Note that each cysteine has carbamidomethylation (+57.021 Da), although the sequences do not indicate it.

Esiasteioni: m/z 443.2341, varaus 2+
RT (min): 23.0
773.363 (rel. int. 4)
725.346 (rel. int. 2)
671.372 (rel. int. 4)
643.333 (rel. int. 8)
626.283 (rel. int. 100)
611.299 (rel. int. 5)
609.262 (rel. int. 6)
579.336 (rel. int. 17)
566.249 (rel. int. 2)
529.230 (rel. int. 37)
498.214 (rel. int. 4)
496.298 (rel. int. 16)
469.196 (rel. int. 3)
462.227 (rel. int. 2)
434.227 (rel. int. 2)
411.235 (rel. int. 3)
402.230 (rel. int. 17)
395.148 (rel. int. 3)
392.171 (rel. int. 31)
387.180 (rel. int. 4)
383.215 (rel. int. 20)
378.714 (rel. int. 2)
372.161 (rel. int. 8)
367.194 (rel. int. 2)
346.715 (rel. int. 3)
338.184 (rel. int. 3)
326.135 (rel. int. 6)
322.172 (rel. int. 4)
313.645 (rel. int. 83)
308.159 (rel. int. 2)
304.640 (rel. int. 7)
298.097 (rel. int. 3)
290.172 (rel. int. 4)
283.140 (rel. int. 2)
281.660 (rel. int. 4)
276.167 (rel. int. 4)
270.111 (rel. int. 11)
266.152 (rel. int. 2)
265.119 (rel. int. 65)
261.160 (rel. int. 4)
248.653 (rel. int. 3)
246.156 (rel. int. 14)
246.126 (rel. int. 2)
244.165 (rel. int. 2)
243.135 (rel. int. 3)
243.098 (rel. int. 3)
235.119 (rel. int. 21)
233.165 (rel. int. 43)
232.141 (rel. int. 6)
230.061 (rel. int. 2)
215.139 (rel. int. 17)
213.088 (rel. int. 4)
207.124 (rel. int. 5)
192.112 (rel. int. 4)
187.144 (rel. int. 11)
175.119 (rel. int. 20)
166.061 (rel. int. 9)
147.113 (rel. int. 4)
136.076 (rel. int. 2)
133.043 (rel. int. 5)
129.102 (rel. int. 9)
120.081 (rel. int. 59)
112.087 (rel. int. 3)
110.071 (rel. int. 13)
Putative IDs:
1. ELM(ox)LHAR: 99%
Modifications: oxidation on M3 | Calculated monoisotopic mass: 884.4538 Da | Mass error: -0.2 ppm | Bonds covered: 6 of 6 | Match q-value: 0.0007 | Organism: Homo sapiens
What each peak is: 110.071 = imm H | 112.087 = imm R-17 | 175.119 = y1 | 215.139 = a2 | 243.135 = b2 | 246.156 = y2 | 248.653 = y4^2+ | 290.172 = y5-64^2+ | 322.172 = y5^2+ | 346.715 = y6-64^2+ | 372.161 = b3-18 | 378.714 = y6^2+ | 383.215 = y3 | 411.235 = precursor-64^2+ | 434.227 = precursor-18^2+ | 496.298 = y4 | 579.336 = y5-64 | 643.333 = y5

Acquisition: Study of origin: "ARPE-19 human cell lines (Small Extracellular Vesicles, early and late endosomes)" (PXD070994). The material is from Homo sapiens. Fractions in SDS/DTT were cleaned with 8 M urea on filter columns, reduced and alkylated, then trypsin-digested overnight. Nano-LC on in-house C18 columns with a 113 min gradient, positive-mode top-15 DDA HCD on an Orbitrap; label-free. The sample: strain: ARPE-19; material: late endosomes; genotype: wild type. For digestion, trypsin was used. The instrument used was Q Exactive HF.